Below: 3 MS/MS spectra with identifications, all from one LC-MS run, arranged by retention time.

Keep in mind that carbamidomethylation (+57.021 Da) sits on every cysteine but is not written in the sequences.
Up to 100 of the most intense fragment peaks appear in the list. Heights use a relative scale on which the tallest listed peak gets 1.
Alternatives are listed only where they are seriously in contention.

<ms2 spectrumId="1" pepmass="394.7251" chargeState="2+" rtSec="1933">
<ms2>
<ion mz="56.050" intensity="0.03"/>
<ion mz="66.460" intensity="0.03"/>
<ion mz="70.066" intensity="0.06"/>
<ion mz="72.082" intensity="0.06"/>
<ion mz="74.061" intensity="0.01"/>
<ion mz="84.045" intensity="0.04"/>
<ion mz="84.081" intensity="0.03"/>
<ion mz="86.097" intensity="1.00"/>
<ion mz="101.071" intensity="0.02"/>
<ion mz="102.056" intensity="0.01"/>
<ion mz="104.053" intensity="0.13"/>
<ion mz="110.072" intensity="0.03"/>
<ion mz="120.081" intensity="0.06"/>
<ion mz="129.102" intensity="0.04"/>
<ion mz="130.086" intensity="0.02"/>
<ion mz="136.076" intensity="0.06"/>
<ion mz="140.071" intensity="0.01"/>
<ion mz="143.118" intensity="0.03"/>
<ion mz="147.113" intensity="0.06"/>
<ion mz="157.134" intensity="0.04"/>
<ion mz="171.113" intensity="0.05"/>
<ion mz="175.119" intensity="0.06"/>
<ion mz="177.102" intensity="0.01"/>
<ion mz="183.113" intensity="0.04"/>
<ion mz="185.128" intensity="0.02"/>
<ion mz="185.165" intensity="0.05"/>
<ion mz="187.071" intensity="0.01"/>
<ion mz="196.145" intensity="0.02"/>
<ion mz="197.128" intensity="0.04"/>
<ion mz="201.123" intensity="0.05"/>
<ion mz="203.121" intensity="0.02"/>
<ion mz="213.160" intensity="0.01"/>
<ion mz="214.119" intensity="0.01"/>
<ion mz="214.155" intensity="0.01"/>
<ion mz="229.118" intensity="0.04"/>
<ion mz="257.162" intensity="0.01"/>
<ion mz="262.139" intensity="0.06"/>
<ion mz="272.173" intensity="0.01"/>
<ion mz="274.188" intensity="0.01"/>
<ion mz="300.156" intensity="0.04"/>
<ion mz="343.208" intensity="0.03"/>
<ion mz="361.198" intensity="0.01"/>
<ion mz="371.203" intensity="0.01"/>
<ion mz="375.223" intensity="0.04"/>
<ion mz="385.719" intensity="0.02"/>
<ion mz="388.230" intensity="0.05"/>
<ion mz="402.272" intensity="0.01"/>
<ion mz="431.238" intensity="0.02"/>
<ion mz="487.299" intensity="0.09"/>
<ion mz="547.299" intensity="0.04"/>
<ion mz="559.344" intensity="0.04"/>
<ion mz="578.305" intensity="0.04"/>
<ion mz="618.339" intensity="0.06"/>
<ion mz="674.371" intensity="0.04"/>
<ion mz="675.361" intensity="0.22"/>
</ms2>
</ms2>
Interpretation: LGMVNVR [almost certain, 99%]
Mods: none
Monoisotopic mass: 787.4374 Da
Mass error: -2.3 ppm
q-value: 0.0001
Organism: Myxococcus xanthus
Fragment ions: 175.12 is y1 | 274.19 is y2 | 388.23 is y3 | 487.30 is y4 | 618.34 is y5 | 675.36 is y6 | 171.11 is b2 | 257.16 is y2-17 | 371.20 is y3-17 | 143.12 is a2 | 385.72 is precursor-18^2 | 214.12 is int(VN) | 72.08 is imm(V) | 86.10 is imm(L/I) | 104.05 is imm(M)

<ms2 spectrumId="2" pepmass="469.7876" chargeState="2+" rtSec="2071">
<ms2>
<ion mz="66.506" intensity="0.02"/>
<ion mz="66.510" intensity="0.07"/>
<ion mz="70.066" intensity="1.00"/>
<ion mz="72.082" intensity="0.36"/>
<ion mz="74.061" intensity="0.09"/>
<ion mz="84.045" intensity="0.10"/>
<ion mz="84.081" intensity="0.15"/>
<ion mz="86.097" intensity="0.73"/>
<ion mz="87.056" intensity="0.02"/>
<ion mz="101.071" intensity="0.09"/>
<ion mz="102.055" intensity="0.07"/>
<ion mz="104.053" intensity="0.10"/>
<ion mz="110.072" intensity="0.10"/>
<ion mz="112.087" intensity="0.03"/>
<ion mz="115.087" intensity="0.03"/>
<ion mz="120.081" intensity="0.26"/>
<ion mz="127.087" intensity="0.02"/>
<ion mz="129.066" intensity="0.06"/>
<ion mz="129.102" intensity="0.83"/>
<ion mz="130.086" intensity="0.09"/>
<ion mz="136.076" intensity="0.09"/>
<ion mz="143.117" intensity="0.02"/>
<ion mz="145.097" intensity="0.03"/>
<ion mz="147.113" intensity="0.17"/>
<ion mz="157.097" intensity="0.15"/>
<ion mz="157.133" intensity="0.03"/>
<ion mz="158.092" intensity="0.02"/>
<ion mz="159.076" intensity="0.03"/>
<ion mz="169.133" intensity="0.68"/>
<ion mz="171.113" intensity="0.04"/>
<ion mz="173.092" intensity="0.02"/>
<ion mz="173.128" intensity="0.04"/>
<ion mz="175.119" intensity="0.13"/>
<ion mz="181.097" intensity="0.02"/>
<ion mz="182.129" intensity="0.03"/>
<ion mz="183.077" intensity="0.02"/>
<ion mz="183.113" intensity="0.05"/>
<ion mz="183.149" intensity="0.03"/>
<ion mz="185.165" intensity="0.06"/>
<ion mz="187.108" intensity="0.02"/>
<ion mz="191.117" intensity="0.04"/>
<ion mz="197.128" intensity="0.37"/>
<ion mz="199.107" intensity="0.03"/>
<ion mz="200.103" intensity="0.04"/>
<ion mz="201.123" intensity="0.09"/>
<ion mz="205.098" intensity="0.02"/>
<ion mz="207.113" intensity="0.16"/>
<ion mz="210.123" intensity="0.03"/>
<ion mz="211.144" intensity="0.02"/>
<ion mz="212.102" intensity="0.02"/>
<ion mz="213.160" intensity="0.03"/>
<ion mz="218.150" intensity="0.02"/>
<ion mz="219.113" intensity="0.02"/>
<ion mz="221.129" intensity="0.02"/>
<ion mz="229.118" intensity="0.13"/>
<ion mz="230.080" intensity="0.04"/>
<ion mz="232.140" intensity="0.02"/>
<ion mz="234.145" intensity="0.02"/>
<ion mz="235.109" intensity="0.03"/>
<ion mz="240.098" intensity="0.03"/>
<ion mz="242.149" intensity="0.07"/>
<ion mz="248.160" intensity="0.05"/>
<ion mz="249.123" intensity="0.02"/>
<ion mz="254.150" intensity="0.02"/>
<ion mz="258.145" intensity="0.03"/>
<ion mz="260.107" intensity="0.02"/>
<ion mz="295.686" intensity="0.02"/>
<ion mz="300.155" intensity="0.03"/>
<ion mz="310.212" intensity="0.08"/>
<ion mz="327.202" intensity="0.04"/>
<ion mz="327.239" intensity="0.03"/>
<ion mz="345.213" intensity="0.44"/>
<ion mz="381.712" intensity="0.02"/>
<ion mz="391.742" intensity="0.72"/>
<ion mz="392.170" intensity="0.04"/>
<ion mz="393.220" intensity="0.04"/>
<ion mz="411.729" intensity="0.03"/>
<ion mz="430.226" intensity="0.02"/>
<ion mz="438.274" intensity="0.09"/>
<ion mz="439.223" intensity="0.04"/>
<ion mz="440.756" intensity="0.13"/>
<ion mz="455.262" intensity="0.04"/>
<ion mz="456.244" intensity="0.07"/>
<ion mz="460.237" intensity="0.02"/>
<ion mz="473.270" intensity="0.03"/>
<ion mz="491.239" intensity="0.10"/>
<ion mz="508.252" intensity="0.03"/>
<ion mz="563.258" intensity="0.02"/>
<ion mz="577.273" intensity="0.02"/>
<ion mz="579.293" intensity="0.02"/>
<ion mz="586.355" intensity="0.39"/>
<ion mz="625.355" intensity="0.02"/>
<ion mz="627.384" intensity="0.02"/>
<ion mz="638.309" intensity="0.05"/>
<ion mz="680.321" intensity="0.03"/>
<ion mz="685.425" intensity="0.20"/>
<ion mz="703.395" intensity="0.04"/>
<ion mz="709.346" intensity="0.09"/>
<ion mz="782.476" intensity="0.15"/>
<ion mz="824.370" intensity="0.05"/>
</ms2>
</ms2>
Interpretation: GVPVLQPTK [almost certain, 99%]
Mods: none
Monoisotopic mass: 937.5597 Da
Mass error: +1.0 ppm
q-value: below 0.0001
Organism: Myxococcus xanthus
Fragment ions: 147.11 is y1 | 248.16 is y2 | 345.21 is y3 | 473.27 is y4 | 586.36 is y5 | 685.43 is y6 | 782.48 is y7 | 391.74 is y7^2 | 157.10 is b2 | 254.15 is b3 | 130.09 is y1-17 | 327.20 is y3-18 | 455.26 is y4-18 | 456.24 is y4-17 | 129.10 is a2 | 169.13 is int(VP-28) | 171.11 is int(PT-28) | 181.10 is int(PT-18) | 185.17 is int(VL-28) | 197.13 is int(VP) | 199.11 is int(PT) | 213.16 is int(VL) | 242.15 is int(LQ) | 310.21 is int(PVL) | 438.27 is int(PVLQ) | 70.07 is imm(P) | 72.08 is imm(V) | 74.06 is imm(T) | 84.05 is imm(Q-17) | 84.08 is imm(K-17) | 86.10 is imm(L/I) | 101.07 is imm(Q)

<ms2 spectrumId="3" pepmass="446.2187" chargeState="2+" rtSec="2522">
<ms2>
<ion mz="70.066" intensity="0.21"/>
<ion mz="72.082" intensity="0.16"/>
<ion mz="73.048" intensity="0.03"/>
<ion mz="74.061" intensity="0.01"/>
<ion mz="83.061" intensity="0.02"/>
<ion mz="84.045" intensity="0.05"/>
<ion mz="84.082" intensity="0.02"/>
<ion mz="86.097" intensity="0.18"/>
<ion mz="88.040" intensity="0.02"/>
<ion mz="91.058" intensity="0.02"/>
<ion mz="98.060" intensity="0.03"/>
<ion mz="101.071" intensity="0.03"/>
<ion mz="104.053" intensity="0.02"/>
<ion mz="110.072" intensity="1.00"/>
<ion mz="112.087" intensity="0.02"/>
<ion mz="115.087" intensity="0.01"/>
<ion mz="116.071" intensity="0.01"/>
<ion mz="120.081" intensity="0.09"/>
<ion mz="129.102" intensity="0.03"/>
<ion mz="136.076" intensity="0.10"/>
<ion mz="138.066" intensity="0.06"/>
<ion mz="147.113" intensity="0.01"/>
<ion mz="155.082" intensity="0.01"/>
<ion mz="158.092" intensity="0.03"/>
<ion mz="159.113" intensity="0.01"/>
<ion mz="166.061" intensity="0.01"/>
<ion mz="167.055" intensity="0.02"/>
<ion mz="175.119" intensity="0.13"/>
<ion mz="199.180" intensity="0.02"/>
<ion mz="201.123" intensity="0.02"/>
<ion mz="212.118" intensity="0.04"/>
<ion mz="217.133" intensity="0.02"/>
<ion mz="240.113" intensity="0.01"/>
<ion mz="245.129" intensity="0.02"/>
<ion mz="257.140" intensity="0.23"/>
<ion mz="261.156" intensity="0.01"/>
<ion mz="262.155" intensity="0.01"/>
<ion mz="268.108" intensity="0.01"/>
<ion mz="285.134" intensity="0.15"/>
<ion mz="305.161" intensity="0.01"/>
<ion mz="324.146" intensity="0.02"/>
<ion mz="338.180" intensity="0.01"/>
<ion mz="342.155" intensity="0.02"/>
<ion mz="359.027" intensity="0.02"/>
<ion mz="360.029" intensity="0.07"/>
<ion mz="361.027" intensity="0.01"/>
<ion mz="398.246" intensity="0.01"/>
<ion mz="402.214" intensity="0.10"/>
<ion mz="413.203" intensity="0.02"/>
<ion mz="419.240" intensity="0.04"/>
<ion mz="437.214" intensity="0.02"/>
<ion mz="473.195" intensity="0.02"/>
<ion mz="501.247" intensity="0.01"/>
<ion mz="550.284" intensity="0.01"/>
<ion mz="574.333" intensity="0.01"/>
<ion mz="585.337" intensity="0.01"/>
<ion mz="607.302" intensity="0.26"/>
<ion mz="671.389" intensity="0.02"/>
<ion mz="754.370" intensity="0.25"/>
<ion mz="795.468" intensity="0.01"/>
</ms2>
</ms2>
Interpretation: HFGMPFR [almost certain, 99%]
Mods: none
Monoisotopic mass: 890.4221 Da
Mass error: +0.8 ppm
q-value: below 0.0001
Organism: Myxococcus xanthus
Fragment ions: 175.12 is y1 | 419.24 is y3 | 550.28 is y4 | 607.30 is y5 | 754.37 is y6 | 285.13 is b2 | 342.16 is b3 | 473.20 is b4 | 158.09 is y1-17 | 305.16 is y2-17 | 402.21 is y3-17 | 324.15 is b3-18 | 257.14 is a2 | 437.21 is precursor-18^2 | 217.13 is int(PF-28) | 245.13 is int(PF) | 70.07 is imm(P) | 104.05 is imm(M) | 110.07 is imm(H) | 112.09 is imm(R-17) | 120.08 is imm(F)

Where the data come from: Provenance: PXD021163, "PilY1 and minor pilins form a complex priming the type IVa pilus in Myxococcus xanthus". Sample origin: Myxococcus xanthus DK 1622. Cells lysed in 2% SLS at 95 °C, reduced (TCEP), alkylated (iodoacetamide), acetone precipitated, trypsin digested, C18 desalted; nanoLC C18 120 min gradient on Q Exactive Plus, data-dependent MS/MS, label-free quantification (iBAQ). Experimental condition: strain: DK1622 derivative. Proteins were cut into peptides with trypsin.